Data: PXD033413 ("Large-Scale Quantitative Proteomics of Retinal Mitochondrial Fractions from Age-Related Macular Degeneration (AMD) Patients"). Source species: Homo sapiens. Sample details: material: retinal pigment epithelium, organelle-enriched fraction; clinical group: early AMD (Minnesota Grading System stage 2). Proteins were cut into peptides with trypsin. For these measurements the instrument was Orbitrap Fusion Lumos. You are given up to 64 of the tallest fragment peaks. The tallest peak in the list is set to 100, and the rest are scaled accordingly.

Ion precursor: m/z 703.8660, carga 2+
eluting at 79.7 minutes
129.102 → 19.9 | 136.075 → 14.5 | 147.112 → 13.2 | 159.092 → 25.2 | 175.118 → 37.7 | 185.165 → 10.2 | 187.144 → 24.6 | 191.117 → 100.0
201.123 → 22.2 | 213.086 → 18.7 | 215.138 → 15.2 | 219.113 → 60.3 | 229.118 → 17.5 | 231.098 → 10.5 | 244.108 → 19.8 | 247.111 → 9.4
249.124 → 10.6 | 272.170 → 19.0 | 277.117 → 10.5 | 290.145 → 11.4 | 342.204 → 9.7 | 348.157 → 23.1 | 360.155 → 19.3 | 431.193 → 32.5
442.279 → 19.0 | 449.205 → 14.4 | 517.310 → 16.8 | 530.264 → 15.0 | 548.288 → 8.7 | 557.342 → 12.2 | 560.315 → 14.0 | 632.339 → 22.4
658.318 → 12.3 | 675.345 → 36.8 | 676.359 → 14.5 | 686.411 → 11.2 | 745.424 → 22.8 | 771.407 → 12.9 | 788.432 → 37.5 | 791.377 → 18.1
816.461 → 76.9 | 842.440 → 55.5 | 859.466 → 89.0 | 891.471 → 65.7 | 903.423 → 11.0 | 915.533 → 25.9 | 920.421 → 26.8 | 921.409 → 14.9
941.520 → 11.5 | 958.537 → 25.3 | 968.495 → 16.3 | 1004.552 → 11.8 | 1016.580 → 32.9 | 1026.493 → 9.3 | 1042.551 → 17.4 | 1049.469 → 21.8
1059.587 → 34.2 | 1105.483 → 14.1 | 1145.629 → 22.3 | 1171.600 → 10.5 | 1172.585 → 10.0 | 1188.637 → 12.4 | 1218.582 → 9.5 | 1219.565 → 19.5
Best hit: AFETVAIDR[Deamidated]LDR, probability 45% or AFETVALDR[Deamidated]LDR, probability 45%
Precursor neutral mass: 1405.717 Da
Interpreted peaks, assuming the first:
ion	m/z
a2	191.12
y7	859.47
b2	219.11
y7-NH3	842.44
y1	175.12
y6	788.43
y5	675.35
y9	1059.59
b4-H2O	431.19
y8	958.54
b3	348.16
TV internal	201.12
ID internal	229.12
y9-NH3	1042.55
b5-H2O	530.26
b4	449.21
y4	560.32
y6-NH3	771.41
y10	1188.64
y5-NH3	658.32
y8-NH3	941.52
y2	290.15
FE-CO internal	249.12
FE internal	277.12
y10-NH3	1171.60
ET internal	231.10